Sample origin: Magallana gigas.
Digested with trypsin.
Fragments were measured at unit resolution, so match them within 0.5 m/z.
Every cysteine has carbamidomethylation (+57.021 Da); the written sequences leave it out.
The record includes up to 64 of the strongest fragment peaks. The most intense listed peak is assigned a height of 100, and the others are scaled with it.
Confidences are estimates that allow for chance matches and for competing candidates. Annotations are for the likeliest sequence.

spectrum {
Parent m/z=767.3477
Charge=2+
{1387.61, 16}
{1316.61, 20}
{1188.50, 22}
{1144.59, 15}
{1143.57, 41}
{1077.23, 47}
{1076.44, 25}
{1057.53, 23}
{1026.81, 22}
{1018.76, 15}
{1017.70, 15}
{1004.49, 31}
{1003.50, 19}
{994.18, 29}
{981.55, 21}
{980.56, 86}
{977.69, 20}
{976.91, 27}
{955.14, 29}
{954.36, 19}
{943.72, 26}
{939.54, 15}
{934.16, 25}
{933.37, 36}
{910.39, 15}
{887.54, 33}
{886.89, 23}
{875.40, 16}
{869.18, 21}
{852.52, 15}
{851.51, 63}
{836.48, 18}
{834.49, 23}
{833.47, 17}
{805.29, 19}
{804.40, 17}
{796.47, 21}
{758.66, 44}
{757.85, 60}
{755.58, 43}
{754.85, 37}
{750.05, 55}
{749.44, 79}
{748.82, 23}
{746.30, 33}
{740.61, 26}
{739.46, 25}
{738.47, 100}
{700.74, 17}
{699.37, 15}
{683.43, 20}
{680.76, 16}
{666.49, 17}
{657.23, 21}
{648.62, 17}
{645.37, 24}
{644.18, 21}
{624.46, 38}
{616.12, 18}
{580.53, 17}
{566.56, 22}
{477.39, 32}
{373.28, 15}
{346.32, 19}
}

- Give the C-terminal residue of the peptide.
  Lysine, K.

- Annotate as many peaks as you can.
  y3 = 346.32; b4-18 = 373.28; y4 = 477.39; y5 = 624.46; y11(2+) = 666.49; b6 = 683.43; y6 = 738.47; y6 13C = 739.46; p-18(2+) = 757.85; b7 = 796.47; y7-17 = 834.49; y7 = 851.51; y7 13C = 852.52; b8 = 910.39; y8 = 980.56; y8 13C = 981.55; b9 = 1057.53; y9 = 1143.57; y9 13C = 1144.59; b10 = 1188.50; b11 = 1316.61; b12 = 1387.61

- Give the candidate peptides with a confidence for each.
  DSSTYELNFMQAK - confident

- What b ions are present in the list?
  b6, b7, b8, b9, b10, b11 and b12.

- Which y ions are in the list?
  y3, y4, y5, y6, y7, y8, y9 and y11.

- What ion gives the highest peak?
  The m/z 738.47 peak is y6, meaning the last 6 residues (NFMQAK), charge 1+.

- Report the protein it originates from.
  Dolichyl-diphosphooligosaccharide--protein glycosyltransferase subunit 2 (CGI_10009177, K1QHM2), residues 355 to 367 (not unique: other genes encoding it, 6).